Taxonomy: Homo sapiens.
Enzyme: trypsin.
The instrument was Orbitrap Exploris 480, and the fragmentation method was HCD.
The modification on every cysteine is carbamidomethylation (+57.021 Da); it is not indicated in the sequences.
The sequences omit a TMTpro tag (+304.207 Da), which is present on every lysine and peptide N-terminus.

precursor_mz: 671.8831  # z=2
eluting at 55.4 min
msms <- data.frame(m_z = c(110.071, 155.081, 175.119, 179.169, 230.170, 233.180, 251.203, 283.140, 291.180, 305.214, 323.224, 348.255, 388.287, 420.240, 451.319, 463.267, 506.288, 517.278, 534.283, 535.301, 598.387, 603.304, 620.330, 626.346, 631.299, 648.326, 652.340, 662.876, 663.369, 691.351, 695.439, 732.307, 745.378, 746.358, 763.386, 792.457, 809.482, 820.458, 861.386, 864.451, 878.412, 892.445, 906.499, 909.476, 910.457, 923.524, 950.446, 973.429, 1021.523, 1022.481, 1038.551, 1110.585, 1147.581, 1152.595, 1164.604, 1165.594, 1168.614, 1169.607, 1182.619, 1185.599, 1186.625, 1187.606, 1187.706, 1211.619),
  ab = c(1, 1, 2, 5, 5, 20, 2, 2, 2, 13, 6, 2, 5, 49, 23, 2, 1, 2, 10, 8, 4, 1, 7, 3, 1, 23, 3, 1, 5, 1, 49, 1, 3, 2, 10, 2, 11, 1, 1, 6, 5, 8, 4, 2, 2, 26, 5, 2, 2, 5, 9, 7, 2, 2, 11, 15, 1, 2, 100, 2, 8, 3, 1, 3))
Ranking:
- DGGNPFK | 55%
Measured neutral mass: 1341.752 Da
Fragment matches:
y1 451.319
y2 598.387
y3 695.439
y4 809.482
y6 923.524
b1 420.240
b3 534.283
b4 648.326
b5 745.378
b6 892.445
y4-NH3 792.457
y6-NH3 906.499
b4-NH3 631.299
a3 506.288
a4 620.330
a6 864.451
precursor-H2O 2+ 662.876
precursor-NH3 2+ 663.369
tag ion 305.214